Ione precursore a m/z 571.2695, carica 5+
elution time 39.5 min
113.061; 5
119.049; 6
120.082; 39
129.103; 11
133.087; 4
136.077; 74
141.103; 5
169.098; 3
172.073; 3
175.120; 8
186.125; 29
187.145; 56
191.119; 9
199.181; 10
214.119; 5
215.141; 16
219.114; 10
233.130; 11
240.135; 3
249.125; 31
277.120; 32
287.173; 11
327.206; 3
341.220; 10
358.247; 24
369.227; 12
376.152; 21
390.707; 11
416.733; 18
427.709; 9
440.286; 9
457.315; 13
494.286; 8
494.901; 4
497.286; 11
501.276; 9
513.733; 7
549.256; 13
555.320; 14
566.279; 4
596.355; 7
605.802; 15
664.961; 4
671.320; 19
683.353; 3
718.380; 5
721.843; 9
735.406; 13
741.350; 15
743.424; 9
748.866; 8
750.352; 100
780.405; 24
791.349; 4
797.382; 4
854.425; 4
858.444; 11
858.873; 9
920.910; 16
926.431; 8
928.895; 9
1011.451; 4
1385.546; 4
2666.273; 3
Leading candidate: (-17.03)-QMFAQMYQKTLGTMIAGDTSGDYRR (0.90)
Modifications: cyclisation to pyroglutamate on the N-terminus
Elemental formula: C122H190N34O39S3
Calculated mass: 2851.3092 Da
Precursor mass error: +0.7 ppm
Matched intensity: 36%
Bonds covered: 9 of 24
From protein: Annexin A7 (ANXA7, P20073)
Location: 456-480
Protein's organism: Homo sapiens
Measured neutral mass: 2851.311 Da
Labelled peaks:
175.12: y1
494.29: y3
854.43: y7
427.71: y7(2+)
513.73: y9(2+)
549.26: y10(2+)
605.80: y11(2+)
671.32: y12(2+)
721.84: y13(2+)
750.35: y14(2+)
741.35: y14-H2O(2+)
120.08: immonium F
136.08: immonium Y

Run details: The sample was prepared from Homo sapiens. Peptides were generated by digestion with trypsin. The method of fragmentation was HCD.